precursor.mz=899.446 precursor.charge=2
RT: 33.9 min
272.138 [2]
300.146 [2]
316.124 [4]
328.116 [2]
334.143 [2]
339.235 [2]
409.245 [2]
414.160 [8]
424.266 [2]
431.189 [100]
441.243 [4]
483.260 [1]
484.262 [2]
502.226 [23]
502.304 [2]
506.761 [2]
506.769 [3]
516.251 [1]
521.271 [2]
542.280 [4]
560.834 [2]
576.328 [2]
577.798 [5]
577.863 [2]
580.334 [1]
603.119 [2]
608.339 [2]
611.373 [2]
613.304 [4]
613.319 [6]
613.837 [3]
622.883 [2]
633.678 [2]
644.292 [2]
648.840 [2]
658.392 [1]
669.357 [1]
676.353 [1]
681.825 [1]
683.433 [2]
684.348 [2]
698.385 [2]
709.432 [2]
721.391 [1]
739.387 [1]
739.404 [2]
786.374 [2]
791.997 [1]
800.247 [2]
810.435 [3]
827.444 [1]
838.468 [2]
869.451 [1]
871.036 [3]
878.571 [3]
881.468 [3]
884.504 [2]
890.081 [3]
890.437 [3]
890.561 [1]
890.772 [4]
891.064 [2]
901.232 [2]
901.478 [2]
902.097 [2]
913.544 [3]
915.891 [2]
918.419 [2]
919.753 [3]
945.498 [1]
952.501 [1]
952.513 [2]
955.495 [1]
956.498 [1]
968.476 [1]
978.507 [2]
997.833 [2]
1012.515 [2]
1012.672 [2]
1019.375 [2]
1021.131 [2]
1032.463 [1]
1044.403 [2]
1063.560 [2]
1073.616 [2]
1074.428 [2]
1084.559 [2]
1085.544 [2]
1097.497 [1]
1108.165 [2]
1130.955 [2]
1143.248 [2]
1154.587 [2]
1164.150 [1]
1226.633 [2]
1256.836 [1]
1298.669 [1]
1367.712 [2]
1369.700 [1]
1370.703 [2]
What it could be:
* (+42.01)-AASKPIEAAMAAAAAPGSGN (prob. 0.90)
Modifications: acetylation on the N-terminus | Formula: C75H124N22O27S | Stretches of unproven order: A1-E7, P16-N20
Ions assigned: 316.124 -> y4-H2O | 414.160 -> y5-NH3 | 431.189 -> y5 | 502.226 -> y6 | 506.761 -> b10++ | 542.280 -> b11++ | 577.798 -> b12++ | 613.304 -> int(PIEAAM) | 613.319 -> b13++ | 648.840 -> b14++ | 684.348 -> b15++ | 721.391 -> b7-H2O | 739.404 -> b7 | 786.374 -> y10 | 810.435 -> b8 | 881.468 -> b9 | 890.437 -> precursor-H2O++ | 1012.515 -> b10 | 1154.587 -> b12 | 1367.712 -> b15

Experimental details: Material from Mus musculus was analysed. Experimental condition: material: kidney; extract: endogenous peptide extract. Protease: none. Mass spectrometer: timsTOF HT.